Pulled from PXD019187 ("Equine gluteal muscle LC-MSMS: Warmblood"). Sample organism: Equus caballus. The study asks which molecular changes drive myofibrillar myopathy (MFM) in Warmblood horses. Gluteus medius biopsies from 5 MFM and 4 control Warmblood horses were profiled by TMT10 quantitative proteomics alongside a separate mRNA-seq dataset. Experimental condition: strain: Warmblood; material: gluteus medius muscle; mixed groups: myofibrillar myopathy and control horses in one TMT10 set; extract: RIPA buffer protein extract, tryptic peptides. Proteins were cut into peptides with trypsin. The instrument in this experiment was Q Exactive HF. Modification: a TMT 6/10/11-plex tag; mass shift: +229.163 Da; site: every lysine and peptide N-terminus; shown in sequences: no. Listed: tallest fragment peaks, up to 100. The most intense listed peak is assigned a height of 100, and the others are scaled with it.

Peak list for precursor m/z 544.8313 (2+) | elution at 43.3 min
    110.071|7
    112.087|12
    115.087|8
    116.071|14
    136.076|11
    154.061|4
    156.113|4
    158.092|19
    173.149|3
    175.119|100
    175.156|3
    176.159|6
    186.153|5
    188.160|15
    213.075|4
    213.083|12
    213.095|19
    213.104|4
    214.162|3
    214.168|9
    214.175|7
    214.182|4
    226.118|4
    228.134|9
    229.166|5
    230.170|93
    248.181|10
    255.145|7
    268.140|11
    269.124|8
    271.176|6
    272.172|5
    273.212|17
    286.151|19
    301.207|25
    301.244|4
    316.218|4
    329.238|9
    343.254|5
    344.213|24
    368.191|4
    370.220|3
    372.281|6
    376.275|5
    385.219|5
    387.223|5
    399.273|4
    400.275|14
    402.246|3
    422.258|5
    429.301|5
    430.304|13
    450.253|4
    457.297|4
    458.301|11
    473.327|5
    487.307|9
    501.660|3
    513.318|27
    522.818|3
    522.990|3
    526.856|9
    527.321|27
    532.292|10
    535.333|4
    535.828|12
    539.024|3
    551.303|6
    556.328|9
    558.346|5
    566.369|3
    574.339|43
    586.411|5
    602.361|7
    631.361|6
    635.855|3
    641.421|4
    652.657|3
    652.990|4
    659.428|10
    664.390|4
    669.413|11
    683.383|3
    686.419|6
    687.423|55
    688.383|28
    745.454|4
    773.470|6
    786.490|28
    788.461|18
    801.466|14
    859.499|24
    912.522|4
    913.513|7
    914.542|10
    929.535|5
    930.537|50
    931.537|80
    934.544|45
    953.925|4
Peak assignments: 175.119 = y1 +R; 402.246 = y3 +VQ; 602.361 = y5 +SL; 788.461 = y7 +VS; 301.207 = b1 +A; 400.275 = b2 +V; 487.307 = b3 +S; 574.339 = b4 +S; 687.423 = b5 +L; 786.490 = b6 +V; 914.542 = b7 +Q; 158.092 = y1-17; 286.151 = y2-17; 385.219 = y3-17; 556.328 = b4-18; 669.413 = b5-18; 273.212 = a1; 372.281 = a2; 659.428 = a5; 535.828 = precursor-18(2+); 387.223 = internal-VSSL; 112.087 = imm(R-17); 230.170 = tag ion
Likeliest peptide: AVSSLVQR (very strong, 99%)
Mods: only the fixed ones; Molecular formula: C44[13C]4H86N13[15N]O14; Precursor error: -6.6 ppm; Bonds covered: 7 of 7; Precursor neutral mass: 1087.648 Da; Residues the ladder does not order: none
Probably co-isolated: NSTVGLIR (2+, m/z 544.83): 532.292 = b3; 631.361 = b4; 688.383 = b5; 745.454 = y7; 801.466 = b6